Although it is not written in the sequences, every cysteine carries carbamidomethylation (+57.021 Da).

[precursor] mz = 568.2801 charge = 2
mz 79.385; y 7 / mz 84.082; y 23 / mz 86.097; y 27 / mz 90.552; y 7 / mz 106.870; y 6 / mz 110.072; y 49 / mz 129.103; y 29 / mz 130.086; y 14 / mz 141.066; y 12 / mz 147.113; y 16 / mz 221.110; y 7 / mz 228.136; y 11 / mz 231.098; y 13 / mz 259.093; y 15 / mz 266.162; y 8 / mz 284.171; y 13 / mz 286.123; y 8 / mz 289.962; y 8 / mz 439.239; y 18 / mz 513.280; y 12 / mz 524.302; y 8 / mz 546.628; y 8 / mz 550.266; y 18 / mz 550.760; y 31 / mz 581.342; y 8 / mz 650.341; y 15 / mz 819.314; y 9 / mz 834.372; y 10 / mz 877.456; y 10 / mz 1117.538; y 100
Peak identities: K-NH3 immonium (84.082), L/I immonium (86.097), H immonium (110.072), y1-H2O (129.103), y1-NH3 (130.086), y1 (147.113), internal LN (228.136), a2 (231.098), b2 (259.093), y2-H2O (266.162), y2 (284.171), y8++ (439.239), y5 (513.280), y6 (650.341), b8-H2O (834.372), y8 (877.456)
Potential peptides:
#1 EELNHTGAHK, probability 0.99
Monoisotopic mass: 1134.5418 Da
Precursor mass error: +3.4 ppm
Explained intensity: 54%
From protein: Tryptophan synthase beta chain (trpB, P07345)
Location: 84-93
Organism: Pseudomonas aeruginosa
Neutral mass: 1134.546 Da
Residues the ladder does not order: L3-N4, T6-A8

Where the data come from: The sample is from Pseudomonas aeruginosa BWHPSA046. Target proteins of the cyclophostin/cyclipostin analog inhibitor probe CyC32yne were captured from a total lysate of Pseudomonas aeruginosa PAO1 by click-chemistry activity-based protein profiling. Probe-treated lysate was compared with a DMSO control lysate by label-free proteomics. Experimental condition: strain: PAO1; material: total cell lysate; extract: streptavidin enrichment of desthiobiotin-clicked proteins. Digestion: trypsin. Instrument: Q Exactive Plus. Peaks come from MaxQuant's processed lists, in which most multiply charged fragments are given as 1+.